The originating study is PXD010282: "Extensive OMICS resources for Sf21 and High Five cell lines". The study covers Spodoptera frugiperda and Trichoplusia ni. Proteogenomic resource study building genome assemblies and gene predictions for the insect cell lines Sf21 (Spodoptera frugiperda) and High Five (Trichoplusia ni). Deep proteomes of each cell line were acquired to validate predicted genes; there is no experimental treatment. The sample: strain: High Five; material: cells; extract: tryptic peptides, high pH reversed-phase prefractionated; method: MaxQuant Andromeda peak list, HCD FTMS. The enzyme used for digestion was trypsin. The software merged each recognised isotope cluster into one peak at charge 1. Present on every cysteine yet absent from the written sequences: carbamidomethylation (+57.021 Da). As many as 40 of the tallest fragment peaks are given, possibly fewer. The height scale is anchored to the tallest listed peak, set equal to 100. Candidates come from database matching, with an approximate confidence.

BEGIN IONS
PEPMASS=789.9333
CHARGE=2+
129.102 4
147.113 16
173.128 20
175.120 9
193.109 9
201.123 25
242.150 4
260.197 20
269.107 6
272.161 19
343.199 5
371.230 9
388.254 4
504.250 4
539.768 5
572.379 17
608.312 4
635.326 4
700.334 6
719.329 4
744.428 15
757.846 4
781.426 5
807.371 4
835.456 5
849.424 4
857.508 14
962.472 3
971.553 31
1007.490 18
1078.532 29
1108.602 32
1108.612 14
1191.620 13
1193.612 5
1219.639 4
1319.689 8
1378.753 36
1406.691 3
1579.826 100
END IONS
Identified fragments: y1 (147.11), y2 (260.20), y3 (388.25), y5 (572.38), y7 (744.43), y8 (857.51), y9 (971.55), y10 (1108.61), y13 (1378.75), b2 (201.12), b3 (272.16), b4 (343.20), b6 (608.31), b8 (835.46), b10 (1007.49), b10++ (504.25), b11 (1078.53), b11++ (539.77), b12 (1191.62), b13 (1319.69), y1-H2O (129.10), y3-NH3 (371.23), y11-NH3 (1219.64), a2 (173.13), precursor-NH3++ (781.43), internal LQ (242.15)
Match: TVAAQHNLGDALQLK
Estimated probability: 0.99
Modified residues: none | Calculated monoisotopic mass: 1577.8526 Da | Mass error: -0.3 ppm | Species: Trichoplusia ni | Observed mass: 1577.852 Da | Order taken from the database: T1-V2, G9-D10